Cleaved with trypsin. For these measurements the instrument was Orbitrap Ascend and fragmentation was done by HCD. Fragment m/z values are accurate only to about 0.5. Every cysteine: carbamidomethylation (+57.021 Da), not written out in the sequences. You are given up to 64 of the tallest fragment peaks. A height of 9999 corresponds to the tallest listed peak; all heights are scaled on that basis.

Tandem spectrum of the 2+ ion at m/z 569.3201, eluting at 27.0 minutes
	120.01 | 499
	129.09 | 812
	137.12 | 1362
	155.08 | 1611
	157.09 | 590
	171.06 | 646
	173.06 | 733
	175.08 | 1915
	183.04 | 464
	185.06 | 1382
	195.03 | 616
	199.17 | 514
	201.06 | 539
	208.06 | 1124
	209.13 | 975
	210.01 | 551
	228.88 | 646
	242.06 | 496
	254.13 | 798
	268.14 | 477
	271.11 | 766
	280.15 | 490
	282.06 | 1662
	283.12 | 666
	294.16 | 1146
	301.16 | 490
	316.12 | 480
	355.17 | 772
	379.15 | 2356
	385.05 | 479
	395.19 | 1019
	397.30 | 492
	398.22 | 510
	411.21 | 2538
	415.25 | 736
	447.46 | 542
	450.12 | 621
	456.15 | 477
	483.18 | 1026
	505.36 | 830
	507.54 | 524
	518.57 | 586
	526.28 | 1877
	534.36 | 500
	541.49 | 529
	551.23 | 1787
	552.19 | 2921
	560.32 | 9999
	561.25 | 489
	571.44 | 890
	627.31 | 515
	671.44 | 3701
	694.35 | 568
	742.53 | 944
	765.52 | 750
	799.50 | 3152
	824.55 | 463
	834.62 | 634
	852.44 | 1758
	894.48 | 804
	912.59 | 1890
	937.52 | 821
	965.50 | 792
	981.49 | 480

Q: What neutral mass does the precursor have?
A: (m/z − 1.00728) × 2 = 1136.626 Da.

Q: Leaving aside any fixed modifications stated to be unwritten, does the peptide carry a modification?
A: Yes: a heavy SILAC label on K12.

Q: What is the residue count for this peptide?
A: Length: 12 residues.

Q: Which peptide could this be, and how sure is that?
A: QPLGATSGASLK(+8.01) - 0.99

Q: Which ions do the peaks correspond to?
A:
- y1-H2O, 137.12
- y1, 155.08
- b2-H2O, 208.06
- y2, 268.14
- y3, 355.17
- b4-NH3, 379.15
- y11++, 505.36
- precursor-H2O++, 560.32
- y7, 671.44
- b8-H2O, 694.35
- y8, 742.53
- b9-H2O, 765.52
- y9, 799.50
- b10-H2O, 852.44
- y10-H2O, 894.48
- y10, 912.59
- b11-H2O, 965.50

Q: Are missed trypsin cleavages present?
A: None were missed.

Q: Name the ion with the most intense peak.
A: The peak at m/z 560.32 is assigned to precursor-H2O++, which represents the whole peptide after loss of water.

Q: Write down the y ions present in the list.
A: y1, y2, y3, y7, y8, y9, y10 and y11.

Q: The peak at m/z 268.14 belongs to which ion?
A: You are looking at y2 at m/z 268.14, which corresponds to the last 2 residues (LK), charge 1+.